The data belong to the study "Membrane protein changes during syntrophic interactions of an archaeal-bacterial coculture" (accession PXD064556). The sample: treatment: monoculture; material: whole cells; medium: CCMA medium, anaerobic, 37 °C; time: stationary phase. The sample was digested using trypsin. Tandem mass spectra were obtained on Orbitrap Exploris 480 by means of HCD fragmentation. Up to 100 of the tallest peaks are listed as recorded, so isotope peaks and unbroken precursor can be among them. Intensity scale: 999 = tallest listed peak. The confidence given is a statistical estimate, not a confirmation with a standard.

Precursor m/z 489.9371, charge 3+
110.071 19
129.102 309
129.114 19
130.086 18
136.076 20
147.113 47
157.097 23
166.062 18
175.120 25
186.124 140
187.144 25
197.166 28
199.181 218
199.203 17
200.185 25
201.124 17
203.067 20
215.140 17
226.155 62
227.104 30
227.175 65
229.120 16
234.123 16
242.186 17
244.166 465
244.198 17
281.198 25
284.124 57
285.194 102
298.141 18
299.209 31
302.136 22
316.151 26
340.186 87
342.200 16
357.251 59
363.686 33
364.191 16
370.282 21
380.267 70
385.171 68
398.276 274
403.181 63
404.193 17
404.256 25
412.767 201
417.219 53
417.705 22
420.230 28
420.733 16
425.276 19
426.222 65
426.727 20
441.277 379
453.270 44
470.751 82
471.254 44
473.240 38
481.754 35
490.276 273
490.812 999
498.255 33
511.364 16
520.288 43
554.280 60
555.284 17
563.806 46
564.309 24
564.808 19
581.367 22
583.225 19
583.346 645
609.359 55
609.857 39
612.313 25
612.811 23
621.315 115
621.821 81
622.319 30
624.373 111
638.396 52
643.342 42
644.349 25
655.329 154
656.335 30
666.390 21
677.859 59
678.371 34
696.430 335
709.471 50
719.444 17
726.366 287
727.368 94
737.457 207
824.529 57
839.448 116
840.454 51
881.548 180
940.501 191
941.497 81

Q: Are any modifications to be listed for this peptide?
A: No, there is none to report.

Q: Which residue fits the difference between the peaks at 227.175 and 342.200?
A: The distance between the peaks is 115.025, which fits the residue mass of aspartate (D), 115.027.

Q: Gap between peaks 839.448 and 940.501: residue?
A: Subtraction gives 101.053, which matches the residue mass of threonine (T) (101.048).

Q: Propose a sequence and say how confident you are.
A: ILDSVTIATHNQR - confident

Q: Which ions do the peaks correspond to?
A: y6 = 726.37, a2 = 199.18, y8 = 940.50, y5 = 655.33, y7 = 839.45, y11^2 = 621.32, y6 13C = 727.37, y8^2 = 470.75, y8 13C = 941.50, y11^2 13C = 621.82, b2 = 227.18, int. DSVT = 403.18, y4 = 554.28, y12^2 = 677.86, int. DSV-18 = 284.12, y3 = 417.22, y7 13C = 840.45, y10^2 = 563.81, y8^2 13C = 471.25, y9^2 = 520.29, y6^2 = 363.69, y5 13C = 656.34, y11^2 13C2 = 622.32, y7^2 = 420.23, int. LDS = 316.15, a2 13C = 200.19, y11-18^2 = 612.31, y1 = 175.12, y10^2 13C = 564.31, y11-18^2 13C = 612.81, int. DSV = 302.14, immonium H = 110.07, immonium R = 129.11, y10^2 13C2 = 564.81, int. LDS-18 = 298.14, y4 13C = 555.28, b3 = 342.20, y7^2 13C = 420.73, y6^2 13C = 364.19
Looks chimeric with: VGKLPEIPK, charge 2, m/z 490.81; its peaks: y1 = 147.11, b2 = 157.10, y2 = 244.17, b3 = 285.19, y3 = 357.25, b4 = 398.28, y5 = 583.35, b6 = 624.37, y6 = 696.43, b7 = 737.46, y7 = 824.53, y8 = 881.55